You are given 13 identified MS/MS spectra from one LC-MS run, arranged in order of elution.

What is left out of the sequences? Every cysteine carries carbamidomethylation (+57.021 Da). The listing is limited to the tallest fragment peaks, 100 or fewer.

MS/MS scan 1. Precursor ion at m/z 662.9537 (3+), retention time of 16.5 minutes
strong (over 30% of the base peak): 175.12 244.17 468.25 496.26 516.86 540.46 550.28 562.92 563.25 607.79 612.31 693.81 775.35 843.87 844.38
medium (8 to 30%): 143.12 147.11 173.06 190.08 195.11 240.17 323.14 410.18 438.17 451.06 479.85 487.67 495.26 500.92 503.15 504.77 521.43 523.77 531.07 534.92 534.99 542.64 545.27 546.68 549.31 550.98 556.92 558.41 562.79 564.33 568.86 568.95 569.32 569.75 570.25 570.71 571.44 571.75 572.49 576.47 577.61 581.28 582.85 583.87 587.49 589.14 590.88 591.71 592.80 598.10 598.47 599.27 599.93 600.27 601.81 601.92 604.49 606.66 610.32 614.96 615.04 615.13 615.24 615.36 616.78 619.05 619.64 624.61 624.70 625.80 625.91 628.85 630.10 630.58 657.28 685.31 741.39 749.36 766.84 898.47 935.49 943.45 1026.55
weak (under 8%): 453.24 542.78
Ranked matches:
1. DGQHYGDDRHGHGGPPER 99%
Peak labels: 775.35 y14++ | 693.81 y13++ | 607.79 y11++ | 175.12 y1 | 844.38 y15++ 13C | 550.28 y10++ | 563.25 y15+++ 13C | 612.31 y6 | 843.87 y15++ | 562.92 y15+++ | 657.28 parent-NH3+++ | 624.61 y17+++ | 766.84 y14-NH3++ | 943.45 y9 | 438.17 b4 | 410.18 a4 | 173.06 b2 | 749.36 y7 | 323.14 internal-GQH | 599.27 y11-NH3++ | 685.31 y13-NH3++

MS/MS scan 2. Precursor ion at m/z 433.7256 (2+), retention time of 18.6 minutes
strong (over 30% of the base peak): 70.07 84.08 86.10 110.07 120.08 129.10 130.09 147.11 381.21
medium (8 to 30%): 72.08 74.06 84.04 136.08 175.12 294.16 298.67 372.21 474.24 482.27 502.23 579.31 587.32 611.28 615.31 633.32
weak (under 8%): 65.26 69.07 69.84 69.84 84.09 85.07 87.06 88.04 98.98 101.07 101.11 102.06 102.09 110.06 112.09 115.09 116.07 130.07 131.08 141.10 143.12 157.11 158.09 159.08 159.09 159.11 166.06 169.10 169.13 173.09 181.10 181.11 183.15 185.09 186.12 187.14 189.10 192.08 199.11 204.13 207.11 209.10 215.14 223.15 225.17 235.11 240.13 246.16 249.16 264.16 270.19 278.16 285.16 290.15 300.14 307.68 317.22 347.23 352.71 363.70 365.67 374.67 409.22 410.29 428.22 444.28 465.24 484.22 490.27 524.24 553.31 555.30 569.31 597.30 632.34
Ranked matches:
1. SFMGPSLK 90%
Peak labels: 84.08 imm K-NH3 | 129.10 y1-H2O | 120.08 imm F | 130.09 y1-NH3 | 86.10 imm L/I | 70.07 imm P | 147.11 y1 | 615.31 y6-NH3 | 444.28 y4 | 207.11 a2 | 101.11 imm K | 632.34 y6 | 235.11 b2 | 347.23 y3

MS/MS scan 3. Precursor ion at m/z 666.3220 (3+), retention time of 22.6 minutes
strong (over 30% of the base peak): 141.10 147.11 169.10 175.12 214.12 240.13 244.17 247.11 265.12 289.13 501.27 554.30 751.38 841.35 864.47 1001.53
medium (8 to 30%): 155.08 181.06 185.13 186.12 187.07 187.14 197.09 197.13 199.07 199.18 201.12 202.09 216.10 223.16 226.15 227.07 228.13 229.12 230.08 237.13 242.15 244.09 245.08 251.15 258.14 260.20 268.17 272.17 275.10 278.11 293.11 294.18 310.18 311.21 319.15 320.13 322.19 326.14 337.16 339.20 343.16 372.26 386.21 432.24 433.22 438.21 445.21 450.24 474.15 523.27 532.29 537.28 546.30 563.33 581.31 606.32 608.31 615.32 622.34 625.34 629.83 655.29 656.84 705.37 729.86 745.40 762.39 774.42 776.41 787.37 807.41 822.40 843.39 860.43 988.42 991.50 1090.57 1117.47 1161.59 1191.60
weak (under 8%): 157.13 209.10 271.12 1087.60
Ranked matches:
1. QAHILLDCGEDNVCKPK 99%
Peak labels: 244.17 y2 | 147.11 y1 | 532.29 y4 | 546.30 b5-NH3 | 320.13 b3-NH3 | 433.22 b4-NH3 | 226.15 y2-H2O | 337.16 b3 | 860.43 y7 | 319.15 b3-H2O | 774.42 b7-NH3 | 372.26 y3 | 563.33 b5 | 450.24 b4 | 432.24 b4-H2O | 745.40 y6 | 822.40 y14-NH3++

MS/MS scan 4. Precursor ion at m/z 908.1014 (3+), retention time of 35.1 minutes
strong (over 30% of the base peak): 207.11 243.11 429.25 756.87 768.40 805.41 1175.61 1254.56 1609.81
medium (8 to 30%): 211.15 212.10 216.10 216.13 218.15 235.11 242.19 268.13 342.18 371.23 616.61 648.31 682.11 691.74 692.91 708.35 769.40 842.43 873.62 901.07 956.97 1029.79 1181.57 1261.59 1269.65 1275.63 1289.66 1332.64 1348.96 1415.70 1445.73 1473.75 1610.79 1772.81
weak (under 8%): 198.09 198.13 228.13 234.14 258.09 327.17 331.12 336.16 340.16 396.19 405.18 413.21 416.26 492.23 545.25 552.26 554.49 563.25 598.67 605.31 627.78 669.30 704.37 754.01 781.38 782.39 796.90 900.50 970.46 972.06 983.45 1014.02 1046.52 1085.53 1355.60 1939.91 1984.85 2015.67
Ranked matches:
1. SFTSQM(+15.99)LSSQPPPHGDLGAPQNPNAK 90%
Peak labels: 805.41 y16++ | 207.11 a2 | 429.25 y4 | 756.87 y15++ | 768.40 y7 | 1609.81 y16 | 235.11 b2 | 218.15 y2 | 1415.70 y14 | 796.90 y16-NH3++ | 336.16 b3 | 340.16 internal-PQN | 405.18 b4-H2O

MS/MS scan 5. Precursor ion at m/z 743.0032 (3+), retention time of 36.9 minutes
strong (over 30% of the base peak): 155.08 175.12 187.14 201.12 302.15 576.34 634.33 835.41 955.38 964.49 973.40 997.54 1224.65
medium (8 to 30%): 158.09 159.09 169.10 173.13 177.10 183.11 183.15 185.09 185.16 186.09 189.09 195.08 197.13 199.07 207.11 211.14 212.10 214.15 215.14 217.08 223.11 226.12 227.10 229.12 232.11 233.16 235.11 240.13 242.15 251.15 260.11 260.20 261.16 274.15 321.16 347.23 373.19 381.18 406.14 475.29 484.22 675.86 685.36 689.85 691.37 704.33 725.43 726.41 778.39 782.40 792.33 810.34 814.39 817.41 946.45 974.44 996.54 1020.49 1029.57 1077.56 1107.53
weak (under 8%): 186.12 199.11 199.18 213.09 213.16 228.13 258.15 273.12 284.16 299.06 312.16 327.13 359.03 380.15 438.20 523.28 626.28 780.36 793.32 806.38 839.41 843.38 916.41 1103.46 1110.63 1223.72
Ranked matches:
1. GPGPEGGGGGSYFSGQGSDTGASLK 99%
Peak labels: 155.08 b2 | 835.41 y9 | 973.40 b12 | 201.12 y4-NH3++ | 576.34 y6 | 792.33 b11-H2O | 475.29 y5 | 1107.53 y12 | 347.23 y3 | 778.39 y8 | 1020.49 y11 | 810.34 b11 | 212.10 b3 | 946.45 y10-NH3 | 691.37 y7 | 381.18 internal-PGPE | 260.20 y2 | 438.20 b5 | 273.12 internal-SGQ

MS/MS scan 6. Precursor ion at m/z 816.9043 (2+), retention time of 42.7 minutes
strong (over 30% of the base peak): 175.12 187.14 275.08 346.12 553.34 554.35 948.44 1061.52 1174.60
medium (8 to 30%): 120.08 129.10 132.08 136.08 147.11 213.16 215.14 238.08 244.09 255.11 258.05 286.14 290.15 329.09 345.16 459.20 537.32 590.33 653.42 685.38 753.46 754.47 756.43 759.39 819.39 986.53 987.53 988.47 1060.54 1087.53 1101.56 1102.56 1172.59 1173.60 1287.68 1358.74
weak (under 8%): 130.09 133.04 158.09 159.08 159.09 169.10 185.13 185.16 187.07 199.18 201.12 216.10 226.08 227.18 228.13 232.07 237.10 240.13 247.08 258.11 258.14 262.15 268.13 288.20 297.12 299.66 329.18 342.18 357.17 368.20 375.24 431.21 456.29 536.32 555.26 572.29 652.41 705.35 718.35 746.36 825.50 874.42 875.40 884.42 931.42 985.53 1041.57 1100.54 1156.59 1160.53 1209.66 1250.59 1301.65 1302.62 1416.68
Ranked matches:
1. NCAILIENDQSISR 99%
Peak labels: 346.12 b3 | 275.08 b2 | 1174.60 y10 | 1061.52 y9 | 175.12 y1 | 948.44 y8 | 590.33 y5 | 1287.68 y11 | 459.20 b4 | 244.09 internal-EN | 1358.74 y12 | 819.39 y7 | 329.09 b3-NH3 | 345.16 internal-CAI | 258.05 b2-NH3 | 705.35 y6 | 201.12 internal-SI | 158.09 y1-NH3 | 247.08 a2 | 232.07 internal-CA | 216.10 internal-QS | 133.04 imm C(cam) | 226.08 internal-EN-H2O | 931.42 y8-NH3 | 431.21 a4 | 262.15 y2 | 329.18 internal-QSI | 572.29 b5 | 227.18 internal-IL | 199.18 internal-IL-CO | 357.17 internal-IEN | 555.26 b5-NH3 | 1156.59 y10-H2O | 185.13 internal-AI | 375.24 y3
Probable second peptide in the scan: LGDVYVNDAFGTAHR (2+, m/z 817.90): 286.14 b3 | 759.39 y7 | 1087.53 y10 | 1250.59 y11

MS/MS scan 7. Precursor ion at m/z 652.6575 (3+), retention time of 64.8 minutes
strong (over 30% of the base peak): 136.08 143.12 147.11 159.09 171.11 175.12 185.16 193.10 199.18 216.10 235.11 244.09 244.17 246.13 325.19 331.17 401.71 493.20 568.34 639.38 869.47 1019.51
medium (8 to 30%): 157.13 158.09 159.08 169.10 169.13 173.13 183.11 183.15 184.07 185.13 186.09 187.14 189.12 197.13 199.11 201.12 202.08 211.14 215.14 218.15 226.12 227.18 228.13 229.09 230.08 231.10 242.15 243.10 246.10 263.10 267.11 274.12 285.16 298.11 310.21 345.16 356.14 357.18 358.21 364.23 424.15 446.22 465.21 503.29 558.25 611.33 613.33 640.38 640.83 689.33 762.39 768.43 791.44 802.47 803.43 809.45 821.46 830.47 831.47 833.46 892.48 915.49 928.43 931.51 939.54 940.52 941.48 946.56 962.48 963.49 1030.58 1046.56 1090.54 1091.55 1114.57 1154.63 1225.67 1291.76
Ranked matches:
1. NDDSWLASQHSLVSQLR 90%
Peak labels: 159.09 imm W | 175.12 y1 | 802.47 y7 | 939.54 y8 | 230.08 b2 | 158.09 y1-NH3 | 202.08 a2 | 1154.63 y10 | 1225.67 y11 | 613.33 y11++ | 503.29 y4

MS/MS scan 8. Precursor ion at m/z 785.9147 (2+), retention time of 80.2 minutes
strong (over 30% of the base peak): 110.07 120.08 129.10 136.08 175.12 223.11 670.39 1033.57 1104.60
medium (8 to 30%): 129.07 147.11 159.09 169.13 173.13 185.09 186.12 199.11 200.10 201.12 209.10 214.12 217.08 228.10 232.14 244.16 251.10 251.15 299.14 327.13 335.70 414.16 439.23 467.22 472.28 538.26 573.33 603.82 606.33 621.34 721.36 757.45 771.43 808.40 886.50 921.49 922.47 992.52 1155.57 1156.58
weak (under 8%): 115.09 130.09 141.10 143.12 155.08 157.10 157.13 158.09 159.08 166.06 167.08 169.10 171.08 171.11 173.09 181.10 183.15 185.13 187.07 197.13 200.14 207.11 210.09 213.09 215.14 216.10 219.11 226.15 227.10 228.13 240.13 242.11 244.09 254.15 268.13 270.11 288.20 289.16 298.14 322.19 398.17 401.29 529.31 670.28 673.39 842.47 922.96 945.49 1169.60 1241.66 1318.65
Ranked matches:
1. TDLHAFENLEIIR 99%
Peak labels: 110.07 imm H | 1104.60 y9 | 175.12 y1 | 120.08 imm F | 1033.57 y8 | 621.34 y10++ | 886.50 y7 | 439.23 a4 | 467.22 b4 | 217.08 b2 | 538.26 b5 | 757.45 y6 | 1241.66 y10 | 158.09 y1-NH3 | 322.19 internal-LHA | 401.29 y3 | 288.20 y2

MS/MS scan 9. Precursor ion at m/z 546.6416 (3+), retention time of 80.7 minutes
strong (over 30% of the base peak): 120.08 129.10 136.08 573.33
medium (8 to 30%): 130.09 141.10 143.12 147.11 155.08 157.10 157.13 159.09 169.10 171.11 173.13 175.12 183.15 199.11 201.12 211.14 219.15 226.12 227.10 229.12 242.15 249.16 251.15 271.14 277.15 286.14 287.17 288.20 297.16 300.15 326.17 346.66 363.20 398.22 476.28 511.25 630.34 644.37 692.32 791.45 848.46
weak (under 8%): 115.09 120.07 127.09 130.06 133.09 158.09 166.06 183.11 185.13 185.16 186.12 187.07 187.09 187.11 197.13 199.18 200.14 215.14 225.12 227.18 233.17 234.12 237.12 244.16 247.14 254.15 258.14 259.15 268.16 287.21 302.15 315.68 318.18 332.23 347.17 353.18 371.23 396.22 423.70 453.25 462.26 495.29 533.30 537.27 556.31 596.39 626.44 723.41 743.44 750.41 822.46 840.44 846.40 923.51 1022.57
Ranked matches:
1. YLLPEVTVLDYGKK 99%
Peak labels: 129.10 y1-H2O | 136.08 imm Y | 249.16 a2 | 130.09 y1-NH3 | 147.11 y1 | 277.15 b2 | 297.16 y5-NH3++ | 723.41 y6 | 923.51 y8 | 1022.57 y9 | 259.15 b2-H2O | 495.29 y4 | 453.25 y8-H2O++ | 332.23 y3 | 462.26 y8++ | 822.46 y7

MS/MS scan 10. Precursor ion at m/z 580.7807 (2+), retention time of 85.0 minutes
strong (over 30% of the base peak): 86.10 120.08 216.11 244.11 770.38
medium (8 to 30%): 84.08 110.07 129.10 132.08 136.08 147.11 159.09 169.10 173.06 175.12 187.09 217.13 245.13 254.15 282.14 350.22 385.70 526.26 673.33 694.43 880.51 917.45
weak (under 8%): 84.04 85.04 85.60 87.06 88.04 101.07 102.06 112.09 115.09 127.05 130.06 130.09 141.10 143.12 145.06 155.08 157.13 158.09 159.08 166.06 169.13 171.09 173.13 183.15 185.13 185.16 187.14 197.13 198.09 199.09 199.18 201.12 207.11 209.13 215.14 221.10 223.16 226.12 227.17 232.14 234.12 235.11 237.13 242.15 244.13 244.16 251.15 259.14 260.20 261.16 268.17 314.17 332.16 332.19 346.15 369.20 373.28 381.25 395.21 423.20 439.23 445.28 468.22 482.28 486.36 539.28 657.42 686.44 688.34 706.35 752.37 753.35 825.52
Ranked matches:
1. GWFPFSYTR 99%
Peak labels: 120.08 imm F | 244.11 b2 | 770.38 y6 | 216.11 a2 | 159.09 imm W | 136.08 imm Y | 175.12 y1 | 673.33 y5 | 526.26 y4 | 917.45 y7 | 385.70 y6++ | 753.35 y6-NH3 | 332.16 internal-PFS | 112.09 imm R-NH3 | 259.14 y2-NH3 | 158.09 y1-NH3 | 439.23 y3 | 752.37 y6-H2O

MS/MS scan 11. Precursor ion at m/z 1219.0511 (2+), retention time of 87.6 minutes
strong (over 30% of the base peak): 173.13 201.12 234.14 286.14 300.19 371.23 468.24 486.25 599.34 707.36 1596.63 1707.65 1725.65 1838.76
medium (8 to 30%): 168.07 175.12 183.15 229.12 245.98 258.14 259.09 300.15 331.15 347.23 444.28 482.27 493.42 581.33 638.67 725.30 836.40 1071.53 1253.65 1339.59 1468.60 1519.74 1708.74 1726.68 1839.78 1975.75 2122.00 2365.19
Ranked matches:
1. SIVEGIIEEEEEDEEGSESISK 90%
Peak labels: 201.12 b2 | 1838.76 y16 | 486.25 b5 | 1596.63 y14 | 707.36 y7 | 234.14 y2 | 468.24 b5-H2O | 173.13 a2 | 300.19 b3 | 1707.65 y15-H2O | 286.14 internal-VEG | 599.34 b6 | 300.15 internal-EGI | 259.09 internal-EE | 836.40 y8 | 725.30 y13-H2O++ | 229.12 internal-VE | 347.23 y3 | 581.33 b6-H2O

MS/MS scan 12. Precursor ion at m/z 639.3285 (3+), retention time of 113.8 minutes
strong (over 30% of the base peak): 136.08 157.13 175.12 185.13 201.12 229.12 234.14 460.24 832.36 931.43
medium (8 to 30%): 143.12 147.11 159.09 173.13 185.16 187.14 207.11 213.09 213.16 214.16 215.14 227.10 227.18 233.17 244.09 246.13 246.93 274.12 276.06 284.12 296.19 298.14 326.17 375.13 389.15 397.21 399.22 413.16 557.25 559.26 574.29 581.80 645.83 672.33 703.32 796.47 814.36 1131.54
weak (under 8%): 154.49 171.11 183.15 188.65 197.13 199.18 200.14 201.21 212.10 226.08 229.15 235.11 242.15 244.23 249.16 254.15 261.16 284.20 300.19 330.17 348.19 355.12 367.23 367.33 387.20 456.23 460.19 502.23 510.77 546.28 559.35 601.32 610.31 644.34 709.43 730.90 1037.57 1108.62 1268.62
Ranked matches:
1. AIVDCIISIVEENPESK 99%
Peak labels: 460.24 y4 | 157.13 a2 | 185.13 b2 | 201.12 internal-IS | 832.36 y7 | 931.43 y8 | 234.14 y2 | 229.12 internal-VE | 375.13 internal-VDC | 703.32 y6 | 147.11 y1 | 559.26 b5 | 173.13 internal-IS-CO | 574.29 y5 | 389.15 internal-DCI | 672.33 b6 | 185.16 internal-IV-CO | 1131.54 y10 | 227.10 internal-PE | 276.06 internal-DC | 814.36 y7-H2O | 399.22 b4 | 227.18 internal-II | 557.25 y5-NH3 | 246.13 internal-CI-CO | 244.09 internal-EN | 274.12 internal-CI | 213.16 internal-IV | 226.08 internal-EN-H2O | 199.18 internal-II-CO | 644.34 a6 | 300.19 internal-SIV | 212.10 internal-NP | 284.20 b3

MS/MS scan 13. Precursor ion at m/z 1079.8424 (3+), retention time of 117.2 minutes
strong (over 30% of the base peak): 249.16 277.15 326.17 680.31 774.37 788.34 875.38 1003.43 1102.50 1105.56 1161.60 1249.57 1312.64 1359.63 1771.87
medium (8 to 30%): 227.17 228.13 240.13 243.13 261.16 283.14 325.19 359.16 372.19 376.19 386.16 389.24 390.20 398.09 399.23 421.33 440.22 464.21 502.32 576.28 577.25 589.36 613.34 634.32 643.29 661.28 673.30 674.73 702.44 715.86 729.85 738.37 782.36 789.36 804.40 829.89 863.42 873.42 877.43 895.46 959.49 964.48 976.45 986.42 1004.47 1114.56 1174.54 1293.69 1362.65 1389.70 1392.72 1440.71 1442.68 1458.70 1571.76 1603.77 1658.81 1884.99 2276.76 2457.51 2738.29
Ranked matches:
1. LYYIGGEVFAECLSDSAIFVQSPNCNQR 90%
Peak labels: 875.38 y7 | 788.34 y6 | 1249.57 y10 | 1003.43 y8 | 1102.50 y9 | 277.15 b2 | 249.16 a2 | 228.13 internal-IGG | 1362.65 y11 | 895.46 b8 | 440.22 b3 | 577.25 y4
Probable second peptide in the scan: IETELRDICNDVLSLLEK (2+, m/z 1080.57): 243.13 b2 | 389.24 y3 | 502.32 y4 | 702.44 y6 | 1571.76 b13 | 1658.81 b14

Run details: The sample was prepared from Homo sapiens. Experimental condition: strain: VM-CUB-1; material: cultured cells; genotype: empty vector control; health: urothelial carcinoma; medium: DMEM GlutaMAX with 10% fetal calf serum. The protease here was trypsin. Fragment spectra were generated by HCD and measured on Q Exactive.